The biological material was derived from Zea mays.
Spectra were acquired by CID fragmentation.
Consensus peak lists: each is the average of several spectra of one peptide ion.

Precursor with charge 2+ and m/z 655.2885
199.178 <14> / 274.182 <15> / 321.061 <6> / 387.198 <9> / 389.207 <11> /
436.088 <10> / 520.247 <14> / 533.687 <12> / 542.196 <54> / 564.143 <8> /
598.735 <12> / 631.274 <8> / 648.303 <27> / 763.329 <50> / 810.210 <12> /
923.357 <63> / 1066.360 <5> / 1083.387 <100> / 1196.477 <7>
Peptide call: LIC[+57.0215]C[+57.0215]DQMDVR (near certain, 99%)
PTMs: carbamidomethylation on C3 and carbamidomethylation on C4 | Elemental formula: C51H88N16O18S3 | Explained intensity: 97% | Bond coverage: 8 of 9
Ions assigned: y8 1083.39; y7 923.36; y8++ 542.20; y6 763.33; y5 648.30; y2 274.18; a2 199.18; y4 520.25; y9++ 598.74; y8-NH3++ 533.69; y3 389.21; int. C[+57.0215]C[+57.0215]D 436.09; b3 387.20; y5-NH3 631.27; int. C[+57.0215]C[+57.0215]DQ 564.14; y9 1196.48; int. C[+57.0215]C[+57.0215] 321.06; y8-NH3 1066.36